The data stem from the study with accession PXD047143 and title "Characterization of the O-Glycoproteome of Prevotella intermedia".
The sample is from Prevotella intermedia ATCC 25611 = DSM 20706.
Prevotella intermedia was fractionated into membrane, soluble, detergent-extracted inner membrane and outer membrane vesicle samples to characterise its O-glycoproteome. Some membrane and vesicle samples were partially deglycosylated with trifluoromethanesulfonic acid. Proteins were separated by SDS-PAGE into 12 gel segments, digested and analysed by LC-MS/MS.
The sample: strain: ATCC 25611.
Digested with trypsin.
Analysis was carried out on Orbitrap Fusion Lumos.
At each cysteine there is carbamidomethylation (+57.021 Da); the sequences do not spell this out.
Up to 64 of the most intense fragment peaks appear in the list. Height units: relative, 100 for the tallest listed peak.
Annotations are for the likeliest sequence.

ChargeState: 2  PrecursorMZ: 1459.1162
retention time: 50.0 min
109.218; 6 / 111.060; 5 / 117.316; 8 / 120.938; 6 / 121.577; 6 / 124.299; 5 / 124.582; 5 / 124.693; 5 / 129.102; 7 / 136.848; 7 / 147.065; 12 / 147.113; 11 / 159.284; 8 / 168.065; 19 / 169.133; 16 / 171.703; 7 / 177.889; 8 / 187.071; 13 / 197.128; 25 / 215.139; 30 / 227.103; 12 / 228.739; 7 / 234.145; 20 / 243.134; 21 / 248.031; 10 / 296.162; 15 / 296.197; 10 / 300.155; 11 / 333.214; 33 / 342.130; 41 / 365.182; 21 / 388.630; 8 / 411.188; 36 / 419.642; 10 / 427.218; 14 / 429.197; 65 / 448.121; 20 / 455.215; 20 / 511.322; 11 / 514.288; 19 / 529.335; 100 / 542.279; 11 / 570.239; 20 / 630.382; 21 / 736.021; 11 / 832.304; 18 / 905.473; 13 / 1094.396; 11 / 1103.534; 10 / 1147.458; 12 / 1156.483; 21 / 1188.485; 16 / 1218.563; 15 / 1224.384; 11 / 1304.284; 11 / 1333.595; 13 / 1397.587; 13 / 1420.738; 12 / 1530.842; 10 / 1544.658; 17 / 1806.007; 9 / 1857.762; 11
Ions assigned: 529.335 (y5) | 429.197 (b4) | 342.130 (internal PED) | 411.188 (b4-H2O) | 333.214 (y3) | 215.139 (a2) | 197.128 (internal PV) | 243.134 (b2) | 1156.483 (y20-CH4SO++) | 630.382 (y6) | 234.145 (y2) | 570.239 (internal PEDID) | 455.215 (internal DIPE) | 514.288 (a5) | 1544.658 (y13) | 1188.485 (y20++) | 169.133 (internal PV-CO) | 296.162 (b3-H2O) | 1397.587 (y12) | 187.071 (internal AD) | 227.103 (internal PE) | 542.279 (b5) | 300.155 (internal IAD) | 147.113 (y1) | 1857.762 (y16-CH4SO) | 511.322 (y5-H2O) | 296.197 (internal PVV) | 129.102 (y1-H2O)
Possible sequences:
1. EIADIPEDIDM[Oxidation]DFDDMDM[Dioxidation]QTPVVSK (speculative, 20%)
2. EIADIPEDIDM[Oxidation]DFDDM[Dioxidation]DMQTPVVSK (speculative, 15%)
3. none of these (fair, 65%)
Positional isomers that this scan does not fully resolve.
Observed mass: 2916.218 Da